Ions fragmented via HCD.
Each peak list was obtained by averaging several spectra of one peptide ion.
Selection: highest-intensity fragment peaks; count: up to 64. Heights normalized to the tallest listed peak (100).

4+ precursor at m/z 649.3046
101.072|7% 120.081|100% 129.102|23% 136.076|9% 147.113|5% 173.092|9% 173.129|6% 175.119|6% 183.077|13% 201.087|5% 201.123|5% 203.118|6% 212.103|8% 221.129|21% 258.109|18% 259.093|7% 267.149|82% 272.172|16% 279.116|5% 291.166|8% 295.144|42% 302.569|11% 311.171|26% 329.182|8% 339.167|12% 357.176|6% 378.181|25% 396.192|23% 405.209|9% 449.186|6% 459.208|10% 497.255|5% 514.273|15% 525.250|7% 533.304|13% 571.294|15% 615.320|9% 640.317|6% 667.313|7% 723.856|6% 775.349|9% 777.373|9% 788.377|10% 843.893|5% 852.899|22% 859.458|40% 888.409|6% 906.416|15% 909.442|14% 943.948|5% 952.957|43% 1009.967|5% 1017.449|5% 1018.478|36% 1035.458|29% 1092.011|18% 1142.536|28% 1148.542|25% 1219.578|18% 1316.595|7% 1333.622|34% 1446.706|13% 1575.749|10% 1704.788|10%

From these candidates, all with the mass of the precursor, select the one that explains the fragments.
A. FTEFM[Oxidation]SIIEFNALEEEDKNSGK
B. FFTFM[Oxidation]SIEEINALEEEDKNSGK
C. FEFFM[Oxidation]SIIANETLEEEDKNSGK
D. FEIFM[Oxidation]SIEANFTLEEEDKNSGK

B

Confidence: 0.99
Peaks accounted for:
120.08  imm. F
129.10  y1-H2O
147.11  y1
173.13  int. SI-CO
201.12  int. SI
259.09  int. EE
291.17  y3
295.14  b2
339.17  int. EIN-H2O
357.18  int. EIN
378.18  b3-H2O
396.19  b3
405.21  y4
459.21  int. SIEE
525.25  b4-H2O
533.30  y5
667.31  y12^2
723.86  y13^2
777.37  y7
788.38  y14^2
843.89  y15-H2O^2
852.90  y15^2
888.41  y8-H2O
906.42  y8
909.44  y16^2
943.95  y17-H2O^2
952.96  y17^2
1017.45  y9-H2O
1035.46  y9
1219.58  y11
1316.60  y12-NH3
1333.62  y12
1575.75  y14
1704.79  y15